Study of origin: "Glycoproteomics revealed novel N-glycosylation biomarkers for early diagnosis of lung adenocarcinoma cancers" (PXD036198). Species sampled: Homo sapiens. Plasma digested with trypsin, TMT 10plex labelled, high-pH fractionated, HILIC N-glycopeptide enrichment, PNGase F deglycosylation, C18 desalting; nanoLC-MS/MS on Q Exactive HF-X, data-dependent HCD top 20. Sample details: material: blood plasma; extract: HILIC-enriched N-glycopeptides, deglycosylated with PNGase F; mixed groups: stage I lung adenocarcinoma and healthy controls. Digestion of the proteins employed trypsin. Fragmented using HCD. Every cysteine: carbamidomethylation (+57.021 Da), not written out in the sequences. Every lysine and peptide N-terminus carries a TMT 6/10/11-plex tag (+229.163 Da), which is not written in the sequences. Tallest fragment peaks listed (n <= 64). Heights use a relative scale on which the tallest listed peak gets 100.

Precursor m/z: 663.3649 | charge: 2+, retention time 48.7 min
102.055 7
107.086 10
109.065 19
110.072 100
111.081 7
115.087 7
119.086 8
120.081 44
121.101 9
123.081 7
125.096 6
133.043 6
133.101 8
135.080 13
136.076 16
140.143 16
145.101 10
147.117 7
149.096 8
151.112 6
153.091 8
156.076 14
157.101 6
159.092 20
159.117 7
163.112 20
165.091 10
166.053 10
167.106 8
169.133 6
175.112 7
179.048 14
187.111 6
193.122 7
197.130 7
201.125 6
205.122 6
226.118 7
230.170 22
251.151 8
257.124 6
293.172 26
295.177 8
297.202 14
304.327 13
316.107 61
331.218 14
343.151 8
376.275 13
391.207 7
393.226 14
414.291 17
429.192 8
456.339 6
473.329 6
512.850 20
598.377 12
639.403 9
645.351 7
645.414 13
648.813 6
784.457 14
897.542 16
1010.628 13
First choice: TPGIWLLHC
Confidence in the match: 0.99
Could also be: none found
PTMs: only the fixed ones | Calculated mass: 1324.7165 Da | Share of listed intensity explained: 36% | Bonds covered: 6 of 8 | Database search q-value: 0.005 | Species: Homo sapiens | Measured neutral mass: 1324.715 Da
Matched peaks:
  110.072 imm(H)
  316.107 y2
  230.170 tag ion
  159.092 imm(W)
  897.542 b6
  784.457 b5
  179.048 y1
  331.218 b1
  1010.628 b7
  598.377 b4
  429.192 y3
  133.043 imm(C(cam))